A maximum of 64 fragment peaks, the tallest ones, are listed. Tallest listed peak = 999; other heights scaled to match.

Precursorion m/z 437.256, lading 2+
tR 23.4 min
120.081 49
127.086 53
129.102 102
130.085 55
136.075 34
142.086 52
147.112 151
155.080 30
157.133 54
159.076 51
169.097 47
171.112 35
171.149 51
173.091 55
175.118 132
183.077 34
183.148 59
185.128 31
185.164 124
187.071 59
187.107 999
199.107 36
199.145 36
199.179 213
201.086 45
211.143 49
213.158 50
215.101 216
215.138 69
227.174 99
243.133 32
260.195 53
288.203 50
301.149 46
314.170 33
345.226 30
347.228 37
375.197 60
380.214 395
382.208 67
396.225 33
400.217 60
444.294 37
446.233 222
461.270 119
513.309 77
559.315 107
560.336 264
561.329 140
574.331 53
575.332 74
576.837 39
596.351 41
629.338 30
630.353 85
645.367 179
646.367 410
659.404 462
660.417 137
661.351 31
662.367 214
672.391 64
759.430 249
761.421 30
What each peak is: y(1) +K 147.11 | y(2) +I 260.20 | y(3) +S 347.23 | y(4) +N 461.27 | y(5) +V 560.34 | y(6) +V 659.40 | b(2) +DV 215.10 | b(3) +V 314.17 | y(1)-H2O 129.10 | y(1)-NH3 130.09 | a(2) 187.11 | internal VNS 301.15 | internal VVNS 400.22
Top hit: DVVVNSIK
Match probability: 99%
Modified residues: none
Theoretical neutral mass: 872.4967 Da
Share of listed intensity explained: 37%
Cleavages seen: 6 of 7

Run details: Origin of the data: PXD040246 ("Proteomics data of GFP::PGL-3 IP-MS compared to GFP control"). The sample was prepared from Caenorhabditis elegans. Experimental condition: material: embryos; treatment: heat stress (26 °C); extract: GFP-Trap immunoprecipitation. Protease used: trypsin. Note that the data were acquired on Orbitrap Exploris 480 with HCD fragmentation.